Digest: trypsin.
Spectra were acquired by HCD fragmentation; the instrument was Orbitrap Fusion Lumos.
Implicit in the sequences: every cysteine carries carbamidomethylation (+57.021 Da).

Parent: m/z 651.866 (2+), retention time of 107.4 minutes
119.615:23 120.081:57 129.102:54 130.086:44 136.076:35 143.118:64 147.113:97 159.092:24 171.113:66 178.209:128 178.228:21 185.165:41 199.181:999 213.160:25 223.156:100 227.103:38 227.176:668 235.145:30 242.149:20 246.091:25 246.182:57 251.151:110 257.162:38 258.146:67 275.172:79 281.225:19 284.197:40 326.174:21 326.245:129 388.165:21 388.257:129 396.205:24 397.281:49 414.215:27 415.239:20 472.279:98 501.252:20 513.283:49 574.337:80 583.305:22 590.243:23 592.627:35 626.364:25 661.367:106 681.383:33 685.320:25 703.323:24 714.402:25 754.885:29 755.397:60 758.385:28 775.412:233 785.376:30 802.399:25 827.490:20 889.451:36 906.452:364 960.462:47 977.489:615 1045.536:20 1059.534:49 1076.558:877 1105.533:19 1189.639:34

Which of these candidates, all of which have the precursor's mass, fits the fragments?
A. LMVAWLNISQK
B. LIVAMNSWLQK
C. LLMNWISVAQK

The peptide is LIVAMNSWLQK (B). b and y ions matched in the spectrum: 5 for A, 13 for B and 5 for C.

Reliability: confident
Ions assigned: 199.181 a2 | 1076.558 y9 | 227.176 b2 | 977.489 y8 | 906.452 y7 | 775.412 y6 | 326.245 b3 | 388.257 y3 | 661.367 y5 | 147.113 y1 | 574.337 y4 | 275.172 y2 | 258.146 y2-NH3 | 171.113 VA internal | 143.118 VA-CO internal | 129.102 y1-H2O | 1059.534 y9-NH3 | 397.281 b4 | 960.462 y8-NH3 | 130.086 y1-NH3 | 185.165 IV-CO internal | 284.197 IVA internal | 257.162 y2-H2O | 1189.639 y10 | 758.385 y6-NH3 | 213.160 IV internal | 246.091 MN internal | 159.092 W immonium | 388.165 NSW internal | 415.239 IVAM internal | 242.149 LQ internal